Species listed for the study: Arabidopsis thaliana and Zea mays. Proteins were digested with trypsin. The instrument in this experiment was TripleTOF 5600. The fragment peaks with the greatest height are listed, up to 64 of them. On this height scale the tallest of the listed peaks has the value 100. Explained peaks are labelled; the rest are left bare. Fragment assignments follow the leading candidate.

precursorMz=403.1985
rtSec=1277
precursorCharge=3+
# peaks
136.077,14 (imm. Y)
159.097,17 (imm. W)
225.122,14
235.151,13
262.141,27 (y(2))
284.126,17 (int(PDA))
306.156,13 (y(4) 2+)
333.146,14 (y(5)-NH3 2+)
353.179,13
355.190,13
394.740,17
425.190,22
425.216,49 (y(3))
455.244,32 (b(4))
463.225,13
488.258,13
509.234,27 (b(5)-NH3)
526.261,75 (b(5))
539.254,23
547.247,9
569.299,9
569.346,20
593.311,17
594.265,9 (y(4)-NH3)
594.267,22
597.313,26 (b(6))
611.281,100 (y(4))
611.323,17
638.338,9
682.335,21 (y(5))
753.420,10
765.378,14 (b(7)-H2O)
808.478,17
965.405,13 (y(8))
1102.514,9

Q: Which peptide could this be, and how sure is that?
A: KNPDAAWYDK - 0.99

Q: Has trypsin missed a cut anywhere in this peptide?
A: 1 in total, after K1.

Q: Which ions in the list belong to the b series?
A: b4, b5 and b6.